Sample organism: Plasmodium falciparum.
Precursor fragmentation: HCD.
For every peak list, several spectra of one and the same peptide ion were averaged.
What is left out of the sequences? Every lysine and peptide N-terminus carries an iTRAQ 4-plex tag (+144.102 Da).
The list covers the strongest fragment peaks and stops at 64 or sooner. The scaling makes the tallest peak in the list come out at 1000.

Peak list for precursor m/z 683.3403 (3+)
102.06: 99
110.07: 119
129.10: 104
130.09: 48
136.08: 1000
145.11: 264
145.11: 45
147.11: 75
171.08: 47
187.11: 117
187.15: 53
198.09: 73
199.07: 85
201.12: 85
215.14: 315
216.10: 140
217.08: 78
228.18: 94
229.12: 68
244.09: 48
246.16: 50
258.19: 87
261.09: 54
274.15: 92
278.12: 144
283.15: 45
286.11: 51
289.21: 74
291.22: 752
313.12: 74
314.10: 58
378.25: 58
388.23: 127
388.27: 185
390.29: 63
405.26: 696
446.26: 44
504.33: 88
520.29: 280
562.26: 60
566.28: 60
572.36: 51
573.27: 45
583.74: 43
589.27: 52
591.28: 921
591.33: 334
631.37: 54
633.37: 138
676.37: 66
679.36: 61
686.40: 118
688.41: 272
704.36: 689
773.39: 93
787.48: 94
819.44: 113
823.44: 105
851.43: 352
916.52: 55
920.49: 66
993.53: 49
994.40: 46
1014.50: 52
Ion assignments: immonium E (102.06) | immonium Y (136.08) | intact tag (145.11) | int NT-H2O (198.09) | int TD-H2O (199.07) | int DL-CO (201.12) | int NT (216.10) | int TD (217.08) | int DL (229.12) | a1 (246.16) | b1 (274.15) | int YN (278.12) | y1 (291.22) | y2-NH3 (388.23) | y2 (405.26) | y3 (520.29) | b4-H2O (573.27) | b4 (591.28) | y4 (591.33) | a5 (676.37) | y5-H2O (686.40) | b5 (704.36) | y6 (819.44) | a6 (823.44) | b6 (851.43) | y7 (920.49) | b7 (1014.50)
Ranked matches:
1. ETTDLFYNTDLADNK - 99%
Modifications: only the fixed ones
Chemical formula: C84[13C]6H138N20[15N]2O32
Calculated monoisotopic mass: 2046.9990 Da
Explained intensity: 69%
Cleavages seen: 11 of 14
Residues whose order the peaks leave open: T2-D4, D10-L11